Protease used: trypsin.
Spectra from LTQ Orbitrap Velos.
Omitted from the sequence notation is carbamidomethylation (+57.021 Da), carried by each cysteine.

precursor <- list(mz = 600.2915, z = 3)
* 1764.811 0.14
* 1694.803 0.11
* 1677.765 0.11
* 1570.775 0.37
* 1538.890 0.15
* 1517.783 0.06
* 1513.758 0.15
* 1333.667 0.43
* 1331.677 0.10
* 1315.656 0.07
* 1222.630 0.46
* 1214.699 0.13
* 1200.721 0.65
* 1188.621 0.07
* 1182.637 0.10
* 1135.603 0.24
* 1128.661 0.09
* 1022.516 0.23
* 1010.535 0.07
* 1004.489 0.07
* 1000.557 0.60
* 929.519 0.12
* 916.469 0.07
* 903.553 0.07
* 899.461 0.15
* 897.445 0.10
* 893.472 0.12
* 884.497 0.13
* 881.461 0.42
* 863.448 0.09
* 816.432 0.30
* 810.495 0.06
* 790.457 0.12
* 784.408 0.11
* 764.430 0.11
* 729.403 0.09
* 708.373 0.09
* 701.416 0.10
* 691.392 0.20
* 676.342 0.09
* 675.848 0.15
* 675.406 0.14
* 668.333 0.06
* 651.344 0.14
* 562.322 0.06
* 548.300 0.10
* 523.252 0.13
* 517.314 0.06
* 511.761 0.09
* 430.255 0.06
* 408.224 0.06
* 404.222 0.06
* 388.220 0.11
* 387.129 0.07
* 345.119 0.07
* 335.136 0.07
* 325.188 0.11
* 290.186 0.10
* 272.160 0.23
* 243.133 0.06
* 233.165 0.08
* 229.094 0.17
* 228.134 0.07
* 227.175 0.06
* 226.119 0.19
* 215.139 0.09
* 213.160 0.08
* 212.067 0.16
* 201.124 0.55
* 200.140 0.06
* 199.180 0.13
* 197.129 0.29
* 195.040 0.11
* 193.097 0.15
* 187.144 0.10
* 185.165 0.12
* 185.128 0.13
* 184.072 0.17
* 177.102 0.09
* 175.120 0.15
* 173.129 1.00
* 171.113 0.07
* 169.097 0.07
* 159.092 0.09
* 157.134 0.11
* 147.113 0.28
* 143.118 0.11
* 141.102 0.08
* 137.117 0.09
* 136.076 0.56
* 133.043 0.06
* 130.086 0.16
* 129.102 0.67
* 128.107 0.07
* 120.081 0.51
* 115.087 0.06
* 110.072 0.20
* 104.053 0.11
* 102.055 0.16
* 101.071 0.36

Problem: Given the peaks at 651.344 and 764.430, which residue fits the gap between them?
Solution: Between the peaks lies a gap of 113.086, matching leucine or isoleucine (L/I), for which the residue mass is 113.084.

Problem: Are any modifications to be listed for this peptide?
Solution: No.

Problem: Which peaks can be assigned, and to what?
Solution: [(147.113, "y1 +K"), (408.224, "y3 +NF"), (523.252, "y4 +D"), (651.344, "y5 +K"), (764.430, "y6 +L"), (893.472, "y7 +E"), (1022.516, "y8 +E"), (511.761, "y8²⁺"), (1135.603, "y9 +I"), (1222.630, "y10 +S"), (675.848, "y11²⁺ +Q"), (1513.758, "y12 +Y"), (1570.775, "y13 +G"), (229.094, "b2 +NN"), (129.102, "y1-H2O"), (130.086, "y1-NH3"), (1333.667, "y11-NH3"), (212.067, "b2-NH3"), (335.136, "NGY internal"), (101.071, "imm(Q)"), (102.055, "imm(E)"), (120.081, "imm(F)"), (136.076, "imm(Y)")]

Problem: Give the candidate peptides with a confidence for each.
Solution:
1. NNGYQSIEELKDNFK, probability 99%

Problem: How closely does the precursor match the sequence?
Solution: Taking 600.2917 as the calculated m/z, the error equals -0.4 ppm.